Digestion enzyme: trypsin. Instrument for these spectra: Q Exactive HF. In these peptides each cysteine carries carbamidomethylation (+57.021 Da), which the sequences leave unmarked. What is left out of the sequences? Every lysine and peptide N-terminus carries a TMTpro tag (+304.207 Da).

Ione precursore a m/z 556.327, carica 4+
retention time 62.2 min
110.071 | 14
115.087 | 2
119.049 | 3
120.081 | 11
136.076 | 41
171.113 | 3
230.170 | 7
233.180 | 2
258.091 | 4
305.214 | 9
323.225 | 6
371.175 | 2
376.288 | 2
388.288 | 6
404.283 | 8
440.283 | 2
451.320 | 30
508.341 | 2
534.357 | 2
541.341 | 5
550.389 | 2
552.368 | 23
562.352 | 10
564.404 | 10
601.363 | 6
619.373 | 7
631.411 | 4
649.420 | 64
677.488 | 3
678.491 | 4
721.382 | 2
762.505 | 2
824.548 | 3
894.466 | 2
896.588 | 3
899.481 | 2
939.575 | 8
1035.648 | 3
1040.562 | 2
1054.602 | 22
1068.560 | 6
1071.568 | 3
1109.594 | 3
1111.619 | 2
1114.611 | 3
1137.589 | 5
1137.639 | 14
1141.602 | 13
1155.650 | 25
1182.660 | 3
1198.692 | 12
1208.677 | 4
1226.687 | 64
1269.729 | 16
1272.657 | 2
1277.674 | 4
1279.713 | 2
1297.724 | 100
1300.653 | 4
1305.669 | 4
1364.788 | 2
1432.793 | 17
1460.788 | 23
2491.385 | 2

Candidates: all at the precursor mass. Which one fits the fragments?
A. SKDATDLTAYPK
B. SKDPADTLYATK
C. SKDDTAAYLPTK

The answer is SKDDTAAYLPTK, option C. b and y ions matched in the spectrum: 5 for A, 4 for B and 11 for C.

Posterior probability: 99%
Fragment assignments:
mz,ion
136.076,imm(Y)
305.214,cleaved tag
451.320,y1
534.357,y2-H2O
552.368,y2
631.411,y3-H2O
649.420,y3
762.505,y4
824.548,b2
939.575,b3
1054.602,b4
1137.639,b5-H2O
1155.650,b5
1198.692,a6
1208.677,b6-H2O
1226.687,b6
1269.729,a7
1279.713,b7-H2O
1297.724,b7
1432.793,a8
1460.788,b8